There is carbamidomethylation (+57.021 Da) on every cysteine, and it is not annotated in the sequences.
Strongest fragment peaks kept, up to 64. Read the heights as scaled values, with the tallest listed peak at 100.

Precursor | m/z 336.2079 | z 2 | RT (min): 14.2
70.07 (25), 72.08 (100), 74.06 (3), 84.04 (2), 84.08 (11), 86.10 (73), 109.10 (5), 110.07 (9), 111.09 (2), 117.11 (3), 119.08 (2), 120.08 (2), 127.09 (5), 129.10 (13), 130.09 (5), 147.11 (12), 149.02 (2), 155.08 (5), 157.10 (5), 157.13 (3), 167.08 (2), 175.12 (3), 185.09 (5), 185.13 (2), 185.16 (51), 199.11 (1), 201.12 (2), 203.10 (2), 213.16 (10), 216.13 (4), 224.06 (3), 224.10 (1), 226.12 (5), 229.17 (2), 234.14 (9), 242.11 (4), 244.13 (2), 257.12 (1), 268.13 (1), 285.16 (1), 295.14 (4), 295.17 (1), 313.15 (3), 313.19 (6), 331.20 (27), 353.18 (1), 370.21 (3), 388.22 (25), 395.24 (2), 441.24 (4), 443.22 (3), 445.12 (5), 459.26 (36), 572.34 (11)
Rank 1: VLAGPSK, 0.99
Modified residues: none
Chemical formula: C30H54N8O9
Calculated monoisotopic mass: 670.4014 Da
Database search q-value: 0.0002
Species: Schistosoma mansoni
Measured neutral mass: 670.401 Da
Ions assigned:
70.07 25 immonium P
72.08 100 immonium V
74.06 3 n/a
84.04 2 n/a
84.08 11 immonium K-NH3
86.10 73 immonium L/I
109.10 5 n/a
110.07 9 n/a
111.09 2 n/a
117.11 3 n/a
119.08 2 n/a
120.08 2 n/a
127.09 5 internal GP-CO
129.10 13 y(1)-H2O
130.09 5 y(1)-NH3
147.11 12 y(1)
149.02 2 n/a
155.08 5 internal GP
157.10 5 internal PS-CO
157.13 3 n/a
167.08 2 internal PS-H2O
175.12 3 n/a
185.09 5 internal PS
185.13 2 n/a
185.16 51 a(2)
199.11 1 n/a
201.12 2 n/a
203.10 2 n/a
213.16 10 b(2)
216.13 4 y(2)-H2O
224.06 3 n/a
224.10 1 internal GPS-H2O
226.12 5 internal AGP
229.17 2 n/a
234.14 9 y(2)
242.11 4 internal GPS
244.13 2 n/a
257.12 1 n/a
268.13 1 n/a
285.16 1 n/a
295.14 4 n/a
295.17 1 n/a
313.15 3 internal AGPS
313.19 6 y(3)-H2O
331.20 27 y(3)
353.18 1 n/a
370.21 3 y(4)-H2O
388.22 25 y(4)
395.24 2 n/a
441.24 4 y(5)-H2O
443.22 3 n/a
445.12 5 n/a
459.26 36 y(5)
572.34 11 y(6)

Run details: Sample species: Schistosoma mansoni. Sample details: material: male posterior third (back end); time: adult, 45 days after mouse infection; sex: male. The protease here was trypsin.